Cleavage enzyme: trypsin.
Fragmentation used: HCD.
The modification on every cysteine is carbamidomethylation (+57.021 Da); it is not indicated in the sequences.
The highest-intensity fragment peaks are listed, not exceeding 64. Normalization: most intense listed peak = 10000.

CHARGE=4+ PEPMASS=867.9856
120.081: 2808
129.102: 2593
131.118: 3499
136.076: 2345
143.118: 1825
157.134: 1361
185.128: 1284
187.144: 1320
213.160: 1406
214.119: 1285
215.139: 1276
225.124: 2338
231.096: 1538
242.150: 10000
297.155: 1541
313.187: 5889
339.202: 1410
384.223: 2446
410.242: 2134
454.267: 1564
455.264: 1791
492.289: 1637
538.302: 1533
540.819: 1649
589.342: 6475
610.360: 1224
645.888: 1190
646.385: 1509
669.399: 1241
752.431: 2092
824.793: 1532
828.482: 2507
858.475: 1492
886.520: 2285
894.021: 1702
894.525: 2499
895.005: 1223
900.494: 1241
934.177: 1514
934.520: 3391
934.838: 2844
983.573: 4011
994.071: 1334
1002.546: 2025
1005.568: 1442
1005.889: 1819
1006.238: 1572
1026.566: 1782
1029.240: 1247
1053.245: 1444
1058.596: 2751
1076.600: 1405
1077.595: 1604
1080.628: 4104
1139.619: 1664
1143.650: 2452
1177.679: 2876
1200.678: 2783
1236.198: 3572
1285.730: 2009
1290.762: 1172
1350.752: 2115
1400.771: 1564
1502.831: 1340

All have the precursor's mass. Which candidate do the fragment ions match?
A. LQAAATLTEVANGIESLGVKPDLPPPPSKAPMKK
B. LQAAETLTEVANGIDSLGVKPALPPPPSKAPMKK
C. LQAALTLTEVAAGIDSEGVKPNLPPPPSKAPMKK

Best fit: A

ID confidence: 99%
Identified fragments:
y(1)-H2O+ 129.102
int. TL-CO 187.144
int. AAA 214.119
int. TL 215.139
b(2)-NH3+ 225.124
int. TE 231.096
b(2)+ 242.150
b(3)+ 313.187
b(4)+ 384.223
int. PPSK 410.242
int. KPDL 454.267
b(5)+ 455.264
y(9)++ 492.289
b(6)-H2O+ 538.302
y(10)++ 540.819
y(11)++ 589.342
y(12)++ 645.888
y(12)++ isotope 646.385
b(7)+ 669.399
b(8)-H2O+ 752.431
y(8)+ 886.520
y(17)++ 894.021
y(17)++ isotope 894.525
y(26)+++ 900.494
y(27)+++ 934.177
y(27)+++ isotope 934.520
y(9)+ 983.573
y(19)++ 994.071
y(29)+++ 1005.568
y(30)+++ 1029.240
y(20)++ 1058.596
y(32)+++ 1076.600
y(10)+ 1080.628
y(22)++ 1143.650
y(11)+ 1177.679
y(23)++ 1200.678
y(24)++ 1236.198
y(25)++ 1285.730
y(12)+ 1290.762
y(27)++ 1400.771
y(14)+ 1502.831